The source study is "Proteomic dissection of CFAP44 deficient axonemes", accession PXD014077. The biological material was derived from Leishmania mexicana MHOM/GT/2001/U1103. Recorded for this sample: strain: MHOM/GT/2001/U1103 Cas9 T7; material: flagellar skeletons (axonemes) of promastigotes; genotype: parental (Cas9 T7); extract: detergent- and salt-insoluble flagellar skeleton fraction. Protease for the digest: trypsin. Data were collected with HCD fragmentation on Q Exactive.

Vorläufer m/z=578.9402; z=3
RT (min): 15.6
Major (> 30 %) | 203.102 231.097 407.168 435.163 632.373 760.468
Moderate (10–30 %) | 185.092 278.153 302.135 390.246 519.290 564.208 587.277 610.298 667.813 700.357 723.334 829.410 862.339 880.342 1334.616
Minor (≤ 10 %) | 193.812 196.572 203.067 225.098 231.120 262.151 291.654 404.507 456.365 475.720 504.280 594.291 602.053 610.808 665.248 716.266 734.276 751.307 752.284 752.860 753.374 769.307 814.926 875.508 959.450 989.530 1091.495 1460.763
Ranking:
* TEAVDDDNDKIESRK (confidence 0.90)
PTMs: none; Explained intensity: 45%; Bonds covered: 9 of 14; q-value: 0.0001; Protein: BRCT domain-containing protein (LMXM_34_4810, E9B709); Residues: 231-245; Organism: Leishmania mexicana; Measured neutral mass: 1733.799 Da
Annotated peaks:
m/z 203.102: a2
m/z 231.097: b2
m/z 632.373: y5
m/z 760.468: y6
m/z 519.290: y4
m/z 1334.616: y11
m/z 610.298: y10^2
m/z 667.813: y11^2
m/z 302.135: b3
m/z 390.246: y3
m/z 989.530: y8
m/z 752.860: y13^2